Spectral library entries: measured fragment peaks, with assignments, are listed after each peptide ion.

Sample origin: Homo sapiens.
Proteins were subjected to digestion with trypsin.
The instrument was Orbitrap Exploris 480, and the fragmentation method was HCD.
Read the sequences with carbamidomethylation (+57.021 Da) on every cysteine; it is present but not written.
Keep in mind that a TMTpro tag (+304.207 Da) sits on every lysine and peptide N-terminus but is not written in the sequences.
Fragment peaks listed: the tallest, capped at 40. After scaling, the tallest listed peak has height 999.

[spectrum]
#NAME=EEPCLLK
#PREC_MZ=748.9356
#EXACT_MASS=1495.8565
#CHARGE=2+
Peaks
110.0710 / 238;
120.0805 / 101;
175.1186 / 179;
230.1698 / 586;
232.1764 / 127;
233.1799 / 194;
258.0900 / 92 [int(PC)];
305.2138 / 513 [cleaved tag];
323.2245 / 240;
348.2564 / 124;
371.1743 / 105 [int(PCL)];
376.2508 / 259;
388.2871 / 113;
404.2821 / 189;
406.2609 / 105 [a1];
434.2563 / 476 [b1];
451.3190 / 773 [y1];
535.3041 / 183 [a2];
563.2983 / 790 [b2];
564.4028 / 328 [y2];
588.4022 / 157;
677.4872 / 159 [y3];
778.4452 / 86;
802.4980 / 107;
820.3818 / 281 [b4];
837.5193 / 99 [y4];
905.4695 / 130 [a5];
933.4642 / 382 [b5];
934.5690 / 999 [y5];
1045.6039 / 87 [y6-H2O];
1046.5452 / 307 [b6];
1063.6146 / 156 [y6];
1121.5907 / 180;
1192.6492 / 125;
1267.6979 / 133;
1335.7252 / 252;
1336.7245 / 579;
1340.7334 / 383;
1341.7415 / 544;
1342.7412 / 679
P(correct): 99%